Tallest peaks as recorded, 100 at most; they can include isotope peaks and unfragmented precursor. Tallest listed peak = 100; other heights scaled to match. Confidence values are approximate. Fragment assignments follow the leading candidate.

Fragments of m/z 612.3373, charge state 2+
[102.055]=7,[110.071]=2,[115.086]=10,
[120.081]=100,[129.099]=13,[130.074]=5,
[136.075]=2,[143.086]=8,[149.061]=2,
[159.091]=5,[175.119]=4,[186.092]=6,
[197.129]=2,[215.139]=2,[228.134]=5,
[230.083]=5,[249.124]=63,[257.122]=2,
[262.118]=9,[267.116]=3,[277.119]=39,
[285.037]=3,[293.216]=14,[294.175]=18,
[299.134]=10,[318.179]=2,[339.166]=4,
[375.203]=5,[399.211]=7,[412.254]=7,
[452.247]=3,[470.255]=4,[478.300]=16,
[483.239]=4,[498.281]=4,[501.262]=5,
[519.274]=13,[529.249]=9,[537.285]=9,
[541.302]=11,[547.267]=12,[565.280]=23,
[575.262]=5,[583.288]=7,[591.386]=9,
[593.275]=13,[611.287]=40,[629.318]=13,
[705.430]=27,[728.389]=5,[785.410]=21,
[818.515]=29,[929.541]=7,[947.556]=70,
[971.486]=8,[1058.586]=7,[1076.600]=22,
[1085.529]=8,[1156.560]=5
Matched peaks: E immonium at 102.055, F immonium at 120.081, int LN at 228.134, a2 at 249.124, b2 at 277.119, int LNLA at 412.254, y4 at 478.300, y5 at 591.386, y6 at 705.430, y7 at 818.515, y8-H2O at 929.541, y8 at 947.556, y9-H2O at 1058.586, y9 at 1076.600
Sequence: FEELNLALFK
Certainty: 0.99
Modifications: none
Formula: C59H90N12O16
Calculated monoisotopic mass: 1222.6598 Da
Explained intensity: 53%
Order taken from the database: A7-K10
Probably mixed in: AANDSFAANWGVMVSHR (3+), giving y1 at 175.119, b3 at 257.122, y3 at 399.211, y4 at 498.281, y5 at 629.318, y6 at 728.389, y7 at 785.410, y8 at 971.486, y9 at 1085.529

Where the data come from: Protease for the digest: trypsin.